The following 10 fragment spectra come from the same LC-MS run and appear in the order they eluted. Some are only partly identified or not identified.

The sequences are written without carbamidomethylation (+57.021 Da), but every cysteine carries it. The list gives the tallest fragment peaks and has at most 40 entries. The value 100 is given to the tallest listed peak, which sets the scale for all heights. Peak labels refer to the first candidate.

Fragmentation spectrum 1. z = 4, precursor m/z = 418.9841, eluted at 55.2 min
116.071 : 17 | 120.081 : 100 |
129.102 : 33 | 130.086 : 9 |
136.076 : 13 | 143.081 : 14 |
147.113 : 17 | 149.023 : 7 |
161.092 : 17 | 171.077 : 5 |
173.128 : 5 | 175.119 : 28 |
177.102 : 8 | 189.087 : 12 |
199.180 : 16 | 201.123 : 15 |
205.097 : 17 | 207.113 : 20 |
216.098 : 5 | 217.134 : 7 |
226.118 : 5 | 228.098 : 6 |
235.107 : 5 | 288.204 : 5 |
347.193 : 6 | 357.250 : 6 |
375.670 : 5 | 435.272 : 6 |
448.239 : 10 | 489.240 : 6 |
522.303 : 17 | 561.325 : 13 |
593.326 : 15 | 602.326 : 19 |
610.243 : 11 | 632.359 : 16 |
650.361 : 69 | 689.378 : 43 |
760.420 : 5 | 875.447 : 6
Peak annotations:
ion	m/z
y1-H2O+	129.102
y1-NH3+	130.086
y1+	147.113
a2+	199.180
b8-H2O++	448.239
y10++	602.326
y6+	760.420
y7+	875.447
Putative peptide: IIDKSQLDEENLKK
Estimated confidence: 90%
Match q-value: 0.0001 | Order not shown by the fragments: I1-K4, S5-L7, E9-K13

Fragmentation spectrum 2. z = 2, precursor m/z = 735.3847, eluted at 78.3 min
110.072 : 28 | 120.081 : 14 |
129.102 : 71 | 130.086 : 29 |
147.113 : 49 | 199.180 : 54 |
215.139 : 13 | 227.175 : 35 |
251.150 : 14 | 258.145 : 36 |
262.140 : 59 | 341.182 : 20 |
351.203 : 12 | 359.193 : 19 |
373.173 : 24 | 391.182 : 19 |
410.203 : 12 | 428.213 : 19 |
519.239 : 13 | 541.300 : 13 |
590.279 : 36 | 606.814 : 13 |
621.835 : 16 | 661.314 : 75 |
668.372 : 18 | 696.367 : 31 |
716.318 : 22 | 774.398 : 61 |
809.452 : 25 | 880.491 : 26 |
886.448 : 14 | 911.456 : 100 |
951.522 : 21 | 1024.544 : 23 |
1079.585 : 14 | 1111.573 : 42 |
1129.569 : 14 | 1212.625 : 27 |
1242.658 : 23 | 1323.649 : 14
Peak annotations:
ion	m/z
imm. H	110.072
y1-H2O+	129.102
y1-NH3+	130.086
y1+	147.113
internal-LT	215.139
internal-LH	251.150
b3+	258.145
y2+	262.140
b4-H2O+	341.182
b4+	359.193
y3-H2O+	373.173
y3+	391.182
b5-H2O+	428.213
y4+	519.239
b6-H2O+	541.300
y5+	590.279
y11++	606.814
y6+	661.314
a7+	668.372
b7+	696.367
y7+	774.398
b8+	809.452
b9+	880.491
y8+	911.456
b10+	951.522
y9+	1024.544
b11+	1079.585
y10+	1111.573
y11+	1212.625
b13+	1323.649
Putative peptide: SGLTSLHLAAQEDK
Estimated confidence: 99%
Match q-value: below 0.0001 | Order not shown by the fragments: S1-L3

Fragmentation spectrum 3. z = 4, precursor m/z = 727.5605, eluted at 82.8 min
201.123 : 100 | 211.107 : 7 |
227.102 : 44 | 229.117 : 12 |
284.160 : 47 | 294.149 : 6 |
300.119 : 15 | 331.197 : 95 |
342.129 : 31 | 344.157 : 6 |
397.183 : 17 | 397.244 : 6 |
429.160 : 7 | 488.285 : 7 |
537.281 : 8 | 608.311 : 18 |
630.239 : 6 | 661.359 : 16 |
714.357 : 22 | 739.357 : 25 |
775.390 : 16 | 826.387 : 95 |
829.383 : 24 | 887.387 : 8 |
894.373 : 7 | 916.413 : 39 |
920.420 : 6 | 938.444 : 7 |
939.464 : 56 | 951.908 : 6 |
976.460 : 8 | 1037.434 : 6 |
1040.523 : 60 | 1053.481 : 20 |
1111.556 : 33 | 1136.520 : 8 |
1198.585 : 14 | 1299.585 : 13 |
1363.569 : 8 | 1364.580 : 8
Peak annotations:
ion	m/z
a2+	201.123
b2-H2O+	211.107
b2+	229.117
internal-PED	342.129
internal-PEDS	429.160
internal-PEDSNS	630.239
y5+	714.357
y6+	829.383
y14++	887.387
y7+	916.413
y15++	951.908
y8+	1053.481
y10+	1363.569
y10+ iso1	1364.580
Putative peptide: EVPEDSNSFESSHVYM[Oxidation]HSDYNVYR
Estimated confidence: 90%
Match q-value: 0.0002 | Order not shown by the fragments: E1-V2, P3-F9, S11-V14, Y15-M16, Y20-R24
Looks chimeric with: AGAGSATLSMAYAGAR (2+, m/z 727.86): b5+ 344.157, y5+ 537.281, y6+ 608.311, y7+ 739.357, y8+ 826.387, y10+ 1040.523, y11+ 1111.556, y12+ 1198.585

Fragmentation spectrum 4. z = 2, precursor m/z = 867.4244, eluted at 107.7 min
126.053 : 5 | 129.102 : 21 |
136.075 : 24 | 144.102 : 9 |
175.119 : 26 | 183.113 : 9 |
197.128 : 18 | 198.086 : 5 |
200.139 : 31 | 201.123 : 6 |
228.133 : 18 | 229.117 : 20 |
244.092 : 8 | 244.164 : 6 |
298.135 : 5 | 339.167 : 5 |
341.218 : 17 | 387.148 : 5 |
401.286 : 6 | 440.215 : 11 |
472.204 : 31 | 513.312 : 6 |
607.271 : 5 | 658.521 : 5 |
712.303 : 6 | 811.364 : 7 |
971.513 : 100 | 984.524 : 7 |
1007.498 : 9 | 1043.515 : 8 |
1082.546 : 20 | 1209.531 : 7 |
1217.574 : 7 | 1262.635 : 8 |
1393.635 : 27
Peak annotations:
ion	m/z
y1-H2O+	129.102
a2+	200.139
b2+	228.133
b3+	341.218
internal-PSSD	387.148
y6+	712.303
y7+	811.364
y9+	1007.498
y11+	1209.531
y13+	1393.635
Putative peptide: NLLPSSDPVVMEM[Oxidation]ASK
Estimated confidence: 55%
Other possibilities: NLLPSSDPVVM[Oxidation]EMASK - 35%
Same sequence; the site is what is uncertain.

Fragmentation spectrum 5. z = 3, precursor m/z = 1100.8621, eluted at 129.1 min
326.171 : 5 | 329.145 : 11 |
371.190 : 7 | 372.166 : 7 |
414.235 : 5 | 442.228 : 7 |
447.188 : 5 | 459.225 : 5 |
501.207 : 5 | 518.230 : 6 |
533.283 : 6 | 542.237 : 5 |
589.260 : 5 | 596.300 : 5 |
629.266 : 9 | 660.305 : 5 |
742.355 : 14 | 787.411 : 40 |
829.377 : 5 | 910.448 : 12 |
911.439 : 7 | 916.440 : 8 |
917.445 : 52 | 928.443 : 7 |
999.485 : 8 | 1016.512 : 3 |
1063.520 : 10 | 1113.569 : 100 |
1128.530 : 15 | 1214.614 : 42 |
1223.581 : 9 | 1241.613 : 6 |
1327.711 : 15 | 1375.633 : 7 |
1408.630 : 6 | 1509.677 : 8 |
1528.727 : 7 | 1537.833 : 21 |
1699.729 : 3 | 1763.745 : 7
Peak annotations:
ion	m/z
internal-DPL	326.171
b4+	329.145
internal-AADL	371.190
a5+	414.235
b5+	442.228
internal-ADLM[Oxidation]	447.188
y8++	459.225
y4+	533.283
b6+	589.260
b7-CH4SO+	596.300
b7+	660.305
y8+	917.445
y9-NH3+	999.485
y9+	1016.512
y10+	1113.569
y11+	1214.614
y12+	1327.711
b26-H2O++	1375.633
y14+	1537.833
b16-CH4SO+	1699.729
b16+	1763.745
Putative peptide: AAADLM[Oxidation]AYCEAHAKEDPLLTPVPASENPFR
Estimated confidence: 90%
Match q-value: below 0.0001 | Order not shown by the fragments: A1-D4, Y8-D16, P17-L18, P23-E26, N27-R30

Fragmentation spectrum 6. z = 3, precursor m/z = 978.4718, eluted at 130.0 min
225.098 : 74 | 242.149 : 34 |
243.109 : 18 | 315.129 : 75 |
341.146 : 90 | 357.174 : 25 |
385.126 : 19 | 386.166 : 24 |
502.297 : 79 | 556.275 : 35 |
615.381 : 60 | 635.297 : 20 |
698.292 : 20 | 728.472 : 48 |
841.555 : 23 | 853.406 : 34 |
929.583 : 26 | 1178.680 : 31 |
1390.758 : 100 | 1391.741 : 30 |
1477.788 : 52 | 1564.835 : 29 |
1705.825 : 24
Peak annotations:
ion	m/z
internal-HS	225.098
b3+	242.149
internal-NQ	243.109
internal-ADQ	315.129
b4+	357.174
internal-ADQA	386.166
y4+	502.297
b6+	556.275
y5+	615.381
y6+	728.472
y7+	841.555
y10+	1178.680
y12+	1390.758
y13+	1477.788
y14+	1564.835
Putative peptide: AVADQAMQDNSTHSSPDSYSLLLNQLK
Estimated confidence: 90%
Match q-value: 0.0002 | Order not shown by the fragments: A1-A3, Q5-A6, M7-H13, P16-D17, S18-S20, N24-K27

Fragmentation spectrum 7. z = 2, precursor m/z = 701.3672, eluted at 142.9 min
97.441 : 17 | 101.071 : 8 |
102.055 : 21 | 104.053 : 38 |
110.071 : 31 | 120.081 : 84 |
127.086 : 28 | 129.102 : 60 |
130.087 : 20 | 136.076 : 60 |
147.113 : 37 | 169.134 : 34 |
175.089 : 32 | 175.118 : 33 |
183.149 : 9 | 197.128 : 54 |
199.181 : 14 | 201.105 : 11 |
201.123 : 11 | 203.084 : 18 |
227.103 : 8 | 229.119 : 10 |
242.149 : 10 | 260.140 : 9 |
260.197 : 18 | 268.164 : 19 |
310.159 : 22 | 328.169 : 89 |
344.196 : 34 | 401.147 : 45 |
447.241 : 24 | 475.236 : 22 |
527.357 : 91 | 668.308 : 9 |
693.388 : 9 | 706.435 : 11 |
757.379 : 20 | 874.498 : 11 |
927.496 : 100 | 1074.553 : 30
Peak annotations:
ion	m/z
imm. M	104.053
imm. F	120.081
y1-H2O+	129.102
y1-NH3+	130.087
y1+	147.113
internal-PV-CO	169.134
internal-PV	197.128
a2+	201.105
y2+	260.197
internal-PAV	268.164
b3-H2O+	310.159
b3+	328.169
internal-PVF	344.196
internal-PGMD	401.147
a4+	447.241
b4+	475.236
y5+	527.357
y9+	927.496
Putative peptide: MPVFPGMDPAVLK
Estimated confidence: 90%
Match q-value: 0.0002 | Order not shown by the fragments: M1-V3, P5-D8, P9-V11

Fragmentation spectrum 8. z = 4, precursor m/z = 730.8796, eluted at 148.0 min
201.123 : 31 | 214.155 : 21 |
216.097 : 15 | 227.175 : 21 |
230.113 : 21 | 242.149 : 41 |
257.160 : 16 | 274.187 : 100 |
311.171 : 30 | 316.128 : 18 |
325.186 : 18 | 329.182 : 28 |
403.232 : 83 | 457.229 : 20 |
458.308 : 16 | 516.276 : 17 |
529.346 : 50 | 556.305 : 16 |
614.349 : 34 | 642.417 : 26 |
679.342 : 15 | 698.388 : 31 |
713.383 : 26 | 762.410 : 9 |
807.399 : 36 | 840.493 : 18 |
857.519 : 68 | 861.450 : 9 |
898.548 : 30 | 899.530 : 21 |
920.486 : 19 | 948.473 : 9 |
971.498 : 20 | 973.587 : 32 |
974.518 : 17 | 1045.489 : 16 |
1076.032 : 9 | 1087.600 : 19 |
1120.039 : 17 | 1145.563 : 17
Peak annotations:
ion	m/z
b2+	201.123
b3-H2O+	311.171
b3+	329.182
y5+	679.342
y6+	807.399
y7+	920.486
y17++	1076.032
Putative peptide: VTQILQSPAFREDLECLIQEQM[Oxidation]KK
Estimated confidence: 90%
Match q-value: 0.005 | Order not shown by the fragments: V1-T2, I4-S7, P8-L17, E20-K24

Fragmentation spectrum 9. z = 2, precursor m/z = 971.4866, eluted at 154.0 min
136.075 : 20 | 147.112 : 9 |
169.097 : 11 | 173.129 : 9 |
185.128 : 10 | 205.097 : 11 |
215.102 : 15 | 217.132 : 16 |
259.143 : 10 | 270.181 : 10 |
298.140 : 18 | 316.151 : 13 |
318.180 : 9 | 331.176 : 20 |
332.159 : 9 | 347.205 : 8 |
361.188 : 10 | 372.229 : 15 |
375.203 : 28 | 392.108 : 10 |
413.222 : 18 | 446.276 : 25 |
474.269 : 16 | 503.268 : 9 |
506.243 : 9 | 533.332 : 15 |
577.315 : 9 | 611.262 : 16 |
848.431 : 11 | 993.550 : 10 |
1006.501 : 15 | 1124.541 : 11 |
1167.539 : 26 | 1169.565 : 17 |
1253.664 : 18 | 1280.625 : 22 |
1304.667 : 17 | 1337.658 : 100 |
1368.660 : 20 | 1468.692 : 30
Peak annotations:
ion	m/z
imm. Y	136.075
y1+	147.112
internal-PA	169.097
internal-AL	185.128
b2+	205.097
internal-LGV	270.181
b3+	318.180
internal-PAY	332.159
a4+	347.205
b4+	375.203
a5+	446.276
b5+	474.269
y5+	533.332
y8+	848.431
y10+	1006.501
y11+	1169.565
y13+	1337.658
y14+	1468.692
Putative peptide: GFLGVMPAYSAAEDALTTK
Estimated confidence: 99%
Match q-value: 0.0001 | Order not shown by the fragments: G1-F2, P7-A8, S10-A11, A12-D14, A15-T18

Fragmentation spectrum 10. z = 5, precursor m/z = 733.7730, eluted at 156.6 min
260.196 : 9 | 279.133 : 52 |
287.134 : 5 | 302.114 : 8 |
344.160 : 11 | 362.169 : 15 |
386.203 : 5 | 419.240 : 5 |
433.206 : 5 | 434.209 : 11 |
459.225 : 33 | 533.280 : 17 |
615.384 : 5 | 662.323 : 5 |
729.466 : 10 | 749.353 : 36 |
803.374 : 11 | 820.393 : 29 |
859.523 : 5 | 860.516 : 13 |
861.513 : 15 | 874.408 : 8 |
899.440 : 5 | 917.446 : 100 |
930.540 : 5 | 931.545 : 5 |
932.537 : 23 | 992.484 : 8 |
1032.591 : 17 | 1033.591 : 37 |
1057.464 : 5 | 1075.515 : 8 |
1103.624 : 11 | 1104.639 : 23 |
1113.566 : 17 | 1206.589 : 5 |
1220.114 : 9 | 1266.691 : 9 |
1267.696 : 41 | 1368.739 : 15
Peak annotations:
ion	m/z
internal-SQA	287.134
b4+	386.203
y3+	419.240
y8++	459.225
y4+	533.280
y5+	662.323
y6+	749.353
y7-NH3+	803.374
y7+	820.393
y8-H2O+	899.440
y8+	917.446
y10+	1113.566
Putative peptide: VSQAASDLLAYCEAHVREDPLIIPVPASENPFR
Estimated confidence: 90%
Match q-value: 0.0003 | Order not shown by the fragments: V1-A4, A5-I23, P24-V25, P31-R33

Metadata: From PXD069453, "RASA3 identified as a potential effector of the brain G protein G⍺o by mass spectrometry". The sample was taken from Mus musculus. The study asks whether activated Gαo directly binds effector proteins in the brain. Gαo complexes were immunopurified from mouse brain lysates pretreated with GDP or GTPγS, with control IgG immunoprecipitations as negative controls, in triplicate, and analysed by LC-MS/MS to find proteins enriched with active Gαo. Conditions of this sample: material: whole brain lysate immunoprecipitate; treatment: anti-Gαo IP, GDP; dose: 100 µM nucleotide; extract: gel plug in-gel tryptic digest. The digestion used trypsin. MS used: Q Exactive Plus.